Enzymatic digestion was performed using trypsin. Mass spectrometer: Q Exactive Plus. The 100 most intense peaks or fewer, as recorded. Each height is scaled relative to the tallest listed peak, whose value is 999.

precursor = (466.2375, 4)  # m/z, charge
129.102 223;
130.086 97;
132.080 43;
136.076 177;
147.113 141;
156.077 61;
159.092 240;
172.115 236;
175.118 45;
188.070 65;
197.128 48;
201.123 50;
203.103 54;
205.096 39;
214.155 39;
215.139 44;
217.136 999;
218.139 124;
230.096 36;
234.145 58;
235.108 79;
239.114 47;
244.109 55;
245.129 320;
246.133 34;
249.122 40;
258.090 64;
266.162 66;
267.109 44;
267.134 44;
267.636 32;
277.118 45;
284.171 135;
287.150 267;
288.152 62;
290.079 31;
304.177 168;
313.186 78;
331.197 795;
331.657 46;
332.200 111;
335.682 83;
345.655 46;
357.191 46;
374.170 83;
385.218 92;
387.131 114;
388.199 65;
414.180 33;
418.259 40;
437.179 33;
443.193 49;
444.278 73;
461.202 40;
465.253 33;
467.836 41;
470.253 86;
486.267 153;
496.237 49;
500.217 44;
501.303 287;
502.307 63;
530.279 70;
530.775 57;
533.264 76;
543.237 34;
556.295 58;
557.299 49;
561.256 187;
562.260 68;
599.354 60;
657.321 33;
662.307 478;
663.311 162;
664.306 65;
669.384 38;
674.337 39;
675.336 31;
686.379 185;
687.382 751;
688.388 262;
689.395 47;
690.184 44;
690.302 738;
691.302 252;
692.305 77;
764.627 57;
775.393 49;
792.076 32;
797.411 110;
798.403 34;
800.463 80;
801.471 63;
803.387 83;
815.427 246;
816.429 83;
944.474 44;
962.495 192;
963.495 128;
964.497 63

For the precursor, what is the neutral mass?
The m/z less the proton mass (1.00728), all multiplied by 4, is 1860.921 Da.

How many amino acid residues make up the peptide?
It contains 15 residues.

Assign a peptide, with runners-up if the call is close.
FRPC[+57.0215]EIPFESLTTHK 99%

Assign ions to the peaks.
147.113 y1
284.171 y2
385.218 y3
486.267 y4
599.354 y5
686.379 y6
815.427 y7
962.495 y8
530.279 y9^2
304.177 b2
561.256 b4
690.302 b5
345.655 b5^2
803.387 b6
129.102 y1-18
130.086 y1-17
266.162 y2-18
797.411 y7-18
798.403 y7-17
287.150 b2-17
533.264 a4
662.307 a5
775.393 a6
374.170 internal PFE
387.131 internal PC[+57.0215]E
461.202 internal PFES
500.217 internal PC[+57.0215]EI
543.237 internal RPC[+57.0215]E
675.336 internal PFESLT
288.152 b2-17 M+1
562.260 b4 M+1
663.311 a5 M+1
691.302 b5 M+1
692.305 b5 M+2
816.429 y7 M+1
963.495 y8 M+1
964.497 y8 M+2

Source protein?
Stabilizer of axonemal microtubules 1 (JEQ12_009204, A0A836AFM1), residues 230 to 244.

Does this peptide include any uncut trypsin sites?
It has none.

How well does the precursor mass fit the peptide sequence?
The deviation from the calculated m/z of 466.2371 is +0.9 ppm.

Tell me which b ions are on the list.
b2, b4, b5 and b6.